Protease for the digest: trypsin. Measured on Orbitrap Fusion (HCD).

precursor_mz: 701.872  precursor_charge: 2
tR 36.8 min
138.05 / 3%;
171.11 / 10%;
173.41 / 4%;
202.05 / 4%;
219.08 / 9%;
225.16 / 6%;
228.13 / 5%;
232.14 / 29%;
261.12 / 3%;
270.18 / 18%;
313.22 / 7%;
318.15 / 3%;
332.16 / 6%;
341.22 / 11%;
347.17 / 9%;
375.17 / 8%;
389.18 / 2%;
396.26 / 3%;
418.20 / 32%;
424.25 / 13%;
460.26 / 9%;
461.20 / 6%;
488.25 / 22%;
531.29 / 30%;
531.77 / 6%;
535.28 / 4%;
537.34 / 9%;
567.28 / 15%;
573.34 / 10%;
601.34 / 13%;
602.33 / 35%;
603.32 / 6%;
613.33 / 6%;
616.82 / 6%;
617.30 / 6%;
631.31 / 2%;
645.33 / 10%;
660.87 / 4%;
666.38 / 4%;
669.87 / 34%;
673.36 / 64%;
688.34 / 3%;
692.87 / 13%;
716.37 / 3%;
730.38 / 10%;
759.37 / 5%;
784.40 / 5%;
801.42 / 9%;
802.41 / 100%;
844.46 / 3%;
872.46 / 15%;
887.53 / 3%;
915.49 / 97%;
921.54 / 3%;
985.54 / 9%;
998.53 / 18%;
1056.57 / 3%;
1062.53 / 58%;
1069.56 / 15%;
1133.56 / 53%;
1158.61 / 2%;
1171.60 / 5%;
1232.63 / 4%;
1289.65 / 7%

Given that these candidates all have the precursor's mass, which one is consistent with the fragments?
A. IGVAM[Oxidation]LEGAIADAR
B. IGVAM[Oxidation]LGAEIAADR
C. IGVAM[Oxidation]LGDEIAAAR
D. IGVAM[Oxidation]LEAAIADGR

D, namely IGVAM[Oxidation]LEAAIADGR.

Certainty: 99%
Peak labels: 232.14 y2 +GR; 347.17 y3 +D; 418.20 y4 +A; 531.29 y5 +I; 602.33 y6 +A; 673.36 y7 +A; 802.41 y8 +E; 915.49 y9 +L; 1062.53 y10 +M[Oxidation]; 531.77 y10++; 1133.56 y11 +A; 567.28 y11++; 1232.63 y12 +V; 616.82 y12++; 1289.65 y13 +G; 645.33 y13++; 171.11 b2 +IG; 270.18 b3 +V; 341.22 b4 +A; 488.25 b5 +M[Oxidation]; 601.34 b6 +L; 730.38 b7 +E; 801.42 b8 +A; 872.46 b9 +A; 985.54 b10 +I; 1056.57 b11 +A; 1171.60 b12 +D; 784.40 y8-H2O; 998.53 y10-CH4SO; 1069.56 y11-CH4SO; 613.33 y13-CH4SO++; 424.25 b5-CH4SO; 537.34 b6-CH4SO; 666.38 b7-CH4SO; 921.54 b10-CH4SO; 313.22 a4; 460.26 a5; 573.34 a6; 844.46 a9; 669.87 prec-CH4SO++; 692.87 prec-H2O++; 219.08 internal-AM[Oxidation]; 228.13 internal-GVA; 261.12 internal-M[Oxidation]L; 318.15 internal-VAM[Oxidation]; 332.16 internal-AM[Oxidation]L; 375.17 internal-GVAM[Oxidation]; 461.20 internal-AM[Oxidation]LE